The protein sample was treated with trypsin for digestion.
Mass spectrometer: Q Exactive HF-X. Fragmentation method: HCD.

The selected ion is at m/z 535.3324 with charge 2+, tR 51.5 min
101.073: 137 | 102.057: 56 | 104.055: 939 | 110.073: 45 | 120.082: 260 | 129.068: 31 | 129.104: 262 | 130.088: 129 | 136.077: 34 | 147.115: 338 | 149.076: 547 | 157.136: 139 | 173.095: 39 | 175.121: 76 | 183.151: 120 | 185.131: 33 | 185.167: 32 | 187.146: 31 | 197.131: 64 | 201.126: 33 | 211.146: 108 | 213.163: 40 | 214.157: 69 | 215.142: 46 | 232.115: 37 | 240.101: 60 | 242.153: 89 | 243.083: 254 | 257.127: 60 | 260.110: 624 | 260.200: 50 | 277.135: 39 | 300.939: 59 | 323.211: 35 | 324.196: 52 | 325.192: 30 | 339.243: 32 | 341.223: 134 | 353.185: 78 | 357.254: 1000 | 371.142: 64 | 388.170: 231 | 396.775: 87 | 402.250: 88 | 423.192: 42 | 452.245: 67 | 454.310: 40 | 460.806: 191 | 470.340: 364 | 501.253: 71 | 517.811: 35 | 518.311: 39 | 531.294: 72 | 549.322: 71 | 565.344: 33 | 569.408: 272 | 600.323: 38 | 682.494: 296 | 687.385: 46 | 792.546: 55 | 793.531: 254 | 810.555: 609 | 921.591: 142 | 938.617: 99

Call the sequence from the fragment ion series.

The neutral mass of the precursor (m/z 535.3324, 2+) is 1068.650 Da.

In the y series, reading runs from the C-terminus and begins at water plus a proton (19.018):
y1 147.115: +128.097 = K
y2 260.200: +113.085 = L/I
y3 357.254: +97.054 = P
y4 470.340: +113.086 = L/I
y5 569.408: +99.068 = V
y6 682.494: +113.086 = L/I
y7 810.555: +128.061 = Q
y8 938.617: +128.062 = Q
Subtract the last y ion from the whole peptide (MH+): 131.04 = M

Take a proton (1.007) as the start and read the b series from the N-terminus:
b2 260.110: +259.103 = possibly C + R, or M + Q (order not shown)
b3 388.170: +128.060 = Q
b4 501.253: +113.083 = L/I
b5 600.323: +99.070 = V

The peptide comes out as MQQIVLPIK, calculated mass 1068.637 Da. The mass differences alone cannot distinguish L from I.

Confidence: near certain, 99%
What each peak is:
357.254: y3
104.055: imm. M
260.110: b2
810.555: y7
470.340: y4
147.115: y1
682.494: y6
569.408: y5
129.104: y1-H2O
793.531: y7-NH3
243.083: b2-NH3
388.170: b3
921.591: y8-NH3
101.073: imm. Q
341.223: internal QIV
130.088: y1-NH3
183.151: internal LP-CO
211.146: internal LP
938.617: y8
242.153: internal QI
501.253: b4
214.157: internal QI-CO
371.142: b3-NH3
257.127: internal QQ
260.200: y2
213.163: internal IV
454.310: internal QIVL
600.323: b5
232.115: a2
185.167: internal IV-CO
339.243: y3-H2O